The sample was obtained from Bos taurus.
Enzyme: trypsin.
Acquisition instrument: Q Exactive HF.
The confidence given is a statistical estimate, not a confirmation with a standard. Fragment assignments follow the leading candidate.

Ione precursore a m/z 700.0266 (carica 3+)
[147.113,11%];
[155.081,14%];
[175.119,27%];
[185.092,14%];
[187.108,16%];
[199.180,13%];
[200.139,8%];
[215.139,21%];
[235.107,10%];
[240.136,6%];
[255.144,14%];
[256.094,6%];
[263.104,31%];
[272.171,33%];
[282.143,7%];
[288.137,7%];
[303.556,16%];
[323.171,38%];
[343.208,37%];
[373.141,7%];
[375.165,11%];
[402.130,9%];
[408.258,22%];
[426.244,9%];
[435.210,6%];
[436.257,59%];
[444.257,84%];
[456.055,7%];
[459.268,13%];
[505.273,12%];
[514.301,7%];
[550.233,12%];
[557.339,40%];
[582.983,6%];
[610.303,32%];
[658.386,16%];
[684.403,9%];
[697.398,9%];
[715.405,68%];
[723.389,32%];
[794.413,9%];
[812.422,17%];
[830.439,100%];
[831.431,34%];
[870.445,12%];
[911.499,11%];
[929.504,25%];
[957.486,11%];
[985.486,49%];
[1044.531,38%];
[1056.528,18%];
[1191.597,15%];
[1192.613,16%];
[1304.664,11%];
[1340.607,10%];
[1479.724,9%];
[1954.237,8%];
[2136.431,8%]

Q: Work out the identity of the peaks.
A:
175.119  y1 +R
272.171  y2 +P
343.208  y3 +A
444.257  y4 +T
557.339  y5 +L
658.386  y6 +T
715.405  y7 +G
830.439  y8 +D
929.504  y9 +V
1044.531  y10 +D
1191.597  y11 +F
1304.664  y12 +L
957.486  y18^2+
185.092  b2 +(+42.01)-AA
282.143  b3 +P
255.144  y2-NH3
426.244  y4-H2O
697.398  y7-H2O
812.422  y8-H2O
911.499  y9-H2O
155.081  internal PG
215.139  internal TL
235.107  internal FD-CO
263.104  internal FD
288.137  internal LC(+71.04)
323.171  internal APGP
436.257  internal PGPAL
550.233  internal C(+71.04)LFD
610.303  internal PGPALC(+71.04)

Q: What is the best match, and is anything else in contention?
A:
* (+42.01)-AAPGPALC(+71.04)LFDVDGTLTAPR	near certain